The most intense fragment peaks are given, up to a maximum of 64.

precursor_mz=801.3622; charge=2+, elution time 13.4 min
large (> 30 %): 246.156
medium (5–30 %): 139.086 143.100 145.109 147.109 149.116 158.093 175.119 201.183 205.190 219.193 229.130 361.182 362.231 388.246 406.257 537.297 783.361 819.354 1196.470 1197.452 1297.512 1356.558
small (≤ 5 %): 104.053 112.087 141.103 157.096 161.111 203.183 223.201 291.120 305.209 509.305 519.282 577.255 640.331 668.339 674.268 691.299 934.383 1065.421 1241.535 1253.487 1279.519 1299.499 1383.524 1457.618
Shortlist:
  [iTRAQ8plex]-TMMDQNTDDAR: secure, 99%
PTMs: an iTRAQ 8-plex tag on the N-terminus; Cleavages seen: 9 of 10; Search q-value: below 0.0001; Organism: Acanthochromis polyacanthus; Order taken from the database: T7-D8
Fragment matches: 104.053 is M immonium | 112.087 is R-17 immonium | 158.093 is y1-17 | 175.119 is y1 | 229.130 is y2-17 | 246.156 is y2 | 305.209 is whole tag | 361.182 is y3 | 406.257 is b1 | 509.305 is a2 | 519.282 is b2-18 | 537.297 is b2 | 577.255 is y5 | 668.339 is b3 | 674.268 is y6-17 | 691.299 is y6 | 783.361 is b4 | 819.354 is y7 | 934.383 is y8 | 1065.421 is y9 | 1196.470 is y10 | 1241.535 is b8 | 1356.558 is b9

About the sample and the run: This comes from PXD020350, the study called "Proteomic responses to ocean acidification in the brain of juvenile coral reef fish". Sample organism: Acanthochromis polyacanthus. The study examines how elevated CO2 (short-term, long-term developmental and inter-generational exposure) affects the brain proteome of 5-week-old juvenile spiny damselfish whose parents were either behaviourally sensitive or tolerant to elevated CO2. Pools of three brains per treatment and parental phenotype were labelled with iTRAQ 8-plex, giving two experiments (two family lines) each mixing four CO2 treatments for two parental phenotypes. Whole brain proteins from AllPrep flow-through, acetone precipitated, urea lysis, trypsin digestion, Sep-Pak desalting, iTRAQ 8-plex labelling of pooled samples, SCX fractionation into 15 fractions, nanoLC-MS/MS on Q Exactive HF, positive mode, top-10 HCD, three technical replicates. Experimental condition: material: whole brain; time: juvenile, 5 weeks old; extract: protein, tryptic peptides, SCX fractionated; mixed channels: control and elevated CO2 (short-term, long-term, inter-generational) for sensitive and tolerant parental phenotypes. The proteins were cleaved with trypsin. The spectra were recorded on Q Exactive HF.